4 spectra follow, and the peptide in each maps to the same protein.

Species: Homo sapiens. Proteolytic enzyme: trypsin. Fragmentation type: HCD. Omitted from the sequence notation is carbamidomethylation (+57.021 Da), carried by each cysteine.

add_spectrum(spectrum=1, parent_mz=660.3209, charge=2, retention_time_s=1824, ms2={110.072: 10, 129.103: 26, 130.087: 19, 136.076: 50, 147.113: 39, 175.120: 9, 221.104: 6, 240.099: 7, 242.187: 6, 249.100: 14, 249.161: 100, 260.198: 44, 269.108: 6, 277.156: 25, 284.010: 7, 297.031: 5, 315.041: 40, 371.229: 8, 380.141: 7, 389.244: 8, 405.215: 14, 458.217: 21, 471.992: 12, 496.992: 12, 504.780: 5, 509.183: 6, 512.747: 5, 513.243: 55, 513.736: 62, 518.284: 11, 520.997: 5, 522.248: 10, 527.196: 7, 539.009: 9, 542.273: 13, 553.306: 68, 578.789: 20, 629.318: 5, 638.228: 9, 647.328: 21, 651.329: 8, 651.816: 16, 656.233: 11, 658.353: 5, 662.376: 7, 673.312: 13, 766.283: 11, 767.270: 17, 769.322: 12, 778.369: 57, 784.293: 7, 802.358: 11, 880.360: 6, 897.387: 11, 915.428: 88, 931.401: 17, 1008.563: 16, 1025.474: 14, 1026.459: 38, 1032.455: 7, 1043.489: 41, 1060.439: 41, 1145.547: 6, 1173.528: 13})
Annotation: 249.161 a2, 915.428 y7, 513.736 y8-NH3²⁺, 778.369 y6, 513.243 y8-H2O²⁺, 136.076 Imm-Y, 260.198 y2, 1043.489 y8, 1060.439 b8, 147.113 y1, 1026.459 y8-NH3, 129.103 y1-H2O, 277.156 b2, 647.328 y5, 458.217 y7²⁺, 578.789 y9²⁺, 130.087 y1-NH3, 931.401 b7, 1025.474 y8-H2O, 405.215 b3, 542.273 b4, 673.312 b5, 1173.528 b9, 518.284 y4, 802.358 b6, 110.072 Imm-H, 522.248 y8²⁺, 371.229 y3-H2O, 389.244 y3, 1032.455 a8, 527.196 internal HMEQ(deam), 269.108 internal HM, 242.187 y2-H2O, 629.318 y5-H2O
Best hit: YIQHMEQ(deam)ELK
Confidence: 99%

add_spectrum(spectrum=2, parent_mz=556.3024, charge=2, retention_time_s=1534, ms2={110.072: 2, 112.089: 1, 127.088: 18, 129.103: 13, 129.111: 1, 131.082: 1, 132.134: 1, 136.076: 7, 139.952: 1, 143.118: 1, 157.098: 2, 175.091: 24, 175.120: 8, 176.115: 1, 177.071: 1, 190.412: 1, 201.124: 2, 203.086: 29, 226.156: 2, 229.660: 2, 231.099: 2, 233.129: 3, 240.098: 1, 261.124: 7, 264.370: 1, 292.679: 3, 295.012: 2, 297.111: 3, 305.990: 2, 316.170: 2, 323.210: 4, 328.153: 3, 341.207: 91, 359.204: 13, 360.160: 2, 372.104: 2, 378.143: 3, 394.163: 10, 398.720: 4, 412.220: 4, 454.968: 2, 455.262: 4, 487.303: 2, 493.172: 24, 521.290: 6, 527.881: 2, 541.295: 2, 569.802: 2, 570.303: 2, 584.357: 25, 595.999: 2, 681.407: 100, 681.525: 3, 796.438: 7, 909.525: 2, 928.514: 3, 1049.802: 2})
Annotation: 681.407 y6, 341.207 y6²⁺, 203.086 b2, 584.357 y5, 175.091 a2, 359.204 y3, 175.120 y1, 796.438 y7, 323.210 internal PPK, 398.720 y7²⁺, 455.262 y8²⁺, 292.679 y5²⁺, 909.525 y8, 226.156 internal PK, 487.303 y4, 360.160 internal MLD, 316.170 b3, 112.089 Imm-R-NH3
Best hit: AMLDPPKPSR
Confidence: 99%

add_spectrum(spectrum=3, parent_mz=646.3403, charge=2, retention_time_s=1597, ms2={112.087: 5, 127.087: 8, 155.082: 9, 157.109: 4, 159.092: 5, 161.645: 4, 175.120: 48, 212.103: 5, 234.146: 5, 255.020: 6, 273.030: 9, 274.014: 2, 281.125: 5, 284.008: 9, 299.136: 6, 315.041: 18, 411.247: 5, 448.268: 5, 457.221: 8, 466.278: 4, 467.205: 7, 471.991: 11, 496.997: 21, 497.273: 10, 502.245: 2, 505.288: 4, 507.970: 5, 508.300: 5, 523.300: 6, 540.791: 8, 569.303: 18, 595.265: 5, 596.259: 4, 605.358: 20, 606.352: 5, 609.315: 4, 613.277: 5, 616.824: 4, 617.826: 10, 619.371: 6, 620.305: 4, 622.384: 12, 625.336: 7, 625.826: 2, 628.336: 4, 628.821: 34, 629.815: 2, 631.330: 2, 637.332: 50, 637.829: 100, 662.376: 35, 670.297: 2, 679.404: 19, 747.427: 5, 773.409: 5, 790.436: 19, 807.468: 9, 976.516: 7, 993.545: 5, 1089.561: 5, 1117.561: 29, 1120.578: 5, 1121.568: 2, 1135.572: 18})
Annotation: 637.829 prec-NH3²⁺, 637.332 prec-H2O²⁺, 175.120 y1, 662.376 y6-NH3, 1117.561 b11, 605.358 y5-NH3, 679.404 y6, 790.436 y7-NH3, 569.303 y10²⁺, 622.384 y5, 617.826 y11²⁺, 497.273 y8²⁺, 155.082 b2, 807.468 y7, 127.087 a2, 540.791 y9²⁺, 976.516 y8-NH3, 467.205 b5-H2O, 299.136 b4, 613.277 b6, 212.103 b3, 595.265 b6-H2O, 448.268 internal PPPR, 112.087 Imm-R-NH3, 993.545 y8, 159.092 Imm-W, 281.125 b4-H2O, 1120.578 y10-NH3, 1089.561 a11, 411.247 y3-NH3, 508.300 y4-NH3, 609.315 y11-NH3²⁺, 157.109 y1-H2O, 670.297 b7
Best hit: GPGSWQGPPPRR
Confidence: 99%

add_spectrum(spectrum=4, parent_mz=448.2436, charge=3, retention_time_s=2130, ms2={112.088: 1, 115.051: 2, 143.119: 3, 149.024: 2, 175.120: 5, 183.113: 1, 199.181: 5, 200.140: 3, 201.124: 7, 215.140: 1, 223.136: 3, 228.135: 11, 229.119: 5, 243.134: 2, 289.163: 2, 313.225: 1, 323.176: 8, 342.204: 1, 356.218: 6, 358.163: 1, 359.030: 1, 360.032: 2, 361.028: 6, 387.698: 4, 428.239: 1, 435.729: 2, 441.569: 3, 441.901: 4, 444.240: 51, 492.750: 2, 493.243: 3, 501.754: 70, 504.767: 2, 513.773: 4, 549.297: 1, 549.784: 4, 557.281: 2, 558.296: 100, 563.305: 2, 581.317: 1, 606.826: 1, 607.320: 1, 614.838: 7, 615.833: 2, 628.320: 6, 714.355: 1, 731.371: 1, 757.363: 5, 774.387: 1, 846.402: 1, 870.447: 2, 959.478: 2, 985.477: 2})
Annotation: 558.296 y9²⁺, 501.754 y8²⁺, 444.240 y7²⁺, 228.135 b3, 323.176 y5²⁺, 614.838 y10²⁺, 201.124 internal ID-CO, 628.320 y5-NH3, 229.119 internal ID, 757.363 y6-NH3, 175.120 y1, 549.784 y9-NH3²⁺, 387.698 y6²⁺, 493.243 y8-NH3²⁺, 223.136 y3²⁺, 200.140 a3, 557.281 y4-NH3, 985.477 y8-NH3, 435.729 y7-NH3²⁺, 289.163 y2, 870.447 y7-NH3, 115.051 b2, 243.134 internal LE, 492.750 y8-H2O²⁺, 342.204 internal IID, 428.239 y3-NH3, 112.088 Imm-R-NH3, 549.297 y9-H2O²⁺, 358.163 internal DLE, 215.140 internal LE-CO, 774.387 y6
Best hit: GGIIDLEAERNR
Confidence: 99%

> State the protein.
E3 ubiquitin-protein ligase RNF25 (RNF25, Q96BH1).

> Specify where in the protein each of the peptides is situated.
YIQHMEQELK (165-174), GGIIDLEAERNR (249-260), AMLDPPKPSR (335-344), GPGSWQGPPPRR (402-413).

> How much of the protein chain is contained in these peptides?
10% of the protein: 44 of 459 residues.